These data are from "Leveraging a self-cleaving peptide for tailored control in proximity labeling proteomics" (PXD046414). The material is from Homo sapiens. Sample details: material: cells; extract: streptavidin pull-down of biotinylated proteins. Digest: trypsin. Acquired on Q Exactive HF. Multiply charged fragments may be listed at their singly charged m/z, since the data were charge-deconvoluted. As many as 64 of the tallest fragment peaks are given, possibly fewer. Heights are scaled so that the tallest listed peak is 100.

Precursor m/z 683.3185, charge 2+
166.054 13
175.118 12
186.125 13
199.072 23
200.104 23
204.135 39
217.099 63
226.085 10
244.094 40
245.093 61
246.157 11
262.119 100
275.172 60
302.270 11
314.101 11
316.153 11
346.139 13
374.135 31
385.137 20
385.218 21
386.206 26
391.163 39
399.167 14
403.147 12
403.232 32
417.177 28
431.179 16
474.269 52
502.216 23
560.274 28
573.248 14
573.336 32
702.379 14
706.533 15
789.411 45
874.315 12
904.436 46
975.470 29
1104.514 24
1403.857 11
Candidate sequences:
#1 FNEADSEVAQAGK (near certain, 99%)
Mods: none | Formula: C57H88N16O23 | Monoisotopic mass: 1364.6208 Da | Mass error: +1.2 ppm | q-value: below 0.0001 | Protein: Isoform Beta of E3 ubiquitin-protein ligase TRIM33 (TRIM33, Q9UPN9-2) | Protein positions: 1038-1050 | Taxon: Homo sapiens
Fragment ions: 262.119 is b2, 245.093 is b2-NH3, 275.172 is y3, 474.269 is y5, 904.436 is y9, 789.411 is y8, 244.094 is int NE, 204.135 is y2, 391.163 is b3, 403.232 is y4, 573.336 is y6, 374.135 is b3-NH3, 975.470 is y10, 386.206 is y4-NH3, 1104.514 is y11, 200.104 is int AQ, 385.218 is y4-H2O, 431.179 is int DSEV, 702.379 is y7, 186.125 is y2-H2O, 403.147 is int EADS, 316.153 is int SEV, 226.085 is int NE-H2O